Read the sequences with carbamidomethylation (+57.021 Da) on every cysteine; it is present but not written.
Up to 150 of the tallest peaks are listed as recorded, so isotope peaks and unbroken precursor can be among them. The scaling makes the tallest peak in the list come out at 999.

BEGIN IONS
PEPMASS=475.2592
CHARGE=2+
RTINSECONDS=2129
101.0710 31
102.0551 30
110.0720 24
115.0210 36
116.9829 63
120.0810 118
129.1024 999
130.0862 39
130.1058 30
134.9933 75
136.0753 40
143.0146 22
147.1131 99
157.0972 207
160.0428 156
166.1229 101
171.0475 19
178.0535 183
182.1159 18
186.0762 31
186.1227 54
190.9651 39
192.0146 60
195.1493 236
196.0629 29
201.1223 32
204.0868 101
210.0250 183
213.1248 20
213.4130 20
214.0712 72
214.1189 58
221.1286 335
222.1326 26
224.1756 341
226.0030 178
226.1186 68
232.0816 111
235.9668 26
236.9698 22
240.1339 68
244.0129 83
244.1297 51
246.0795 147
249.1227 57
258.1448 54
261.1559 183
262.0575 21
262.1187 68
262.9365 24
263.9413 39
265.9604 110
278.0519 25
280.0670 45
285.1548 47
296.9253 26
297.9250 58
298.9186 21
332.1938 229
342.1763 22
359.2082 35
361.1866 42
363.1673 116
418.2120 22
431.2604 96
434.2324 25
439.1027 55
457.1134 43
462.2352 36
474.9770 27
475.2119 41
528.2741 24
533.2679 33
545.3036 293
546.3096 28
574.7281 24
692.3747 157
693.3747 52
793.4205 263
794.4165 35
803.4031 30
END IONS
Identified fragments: imm F at 120.0810, a2 at 129.1024, y1-NH3 at 130.0862, a2 13C at 130.1058, y1 at 147.1131, b2 at 157.0972, internal-NV-CO at 186.1227, internal-VT at 201.1223, internal-NV at 214.1189, internal-TF-CO at 221.1286, internal-TF-CO 13C at 222.1326, b3-H2O at 240.1339, y2-NH3 at 244.1297, internal-TF at 249.1227, b3 at 258.1448, y2 at 261.1559, internal-FN at 262.1187, internal-NVA at 285.1548, y3 at 332.1938, internal-FNV at 361.1866, internal-TFN at 363.1673, y4 at 431.2604, internal-VTFN at 462.2352, y5-NH3 at 528.2741, y5 at 545.3036, y5 13C at 546.3096, y6 at 692.3747, y6 13C at 693.3747, y7 at 793.4205, b8 at 803.4031
Peptide matches:
1) GVTFNVANK (prob. 99%)
Monoisotopic mass: 948.5029 Da; Backbone bonds with an ion: 7 of 8; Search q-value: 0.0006; Precursor neutral mass: 948.504 Da

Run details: Proteins were digested with trypsin. Spectra were acquired by HCD fragmentation; the instrument was Q Exactive.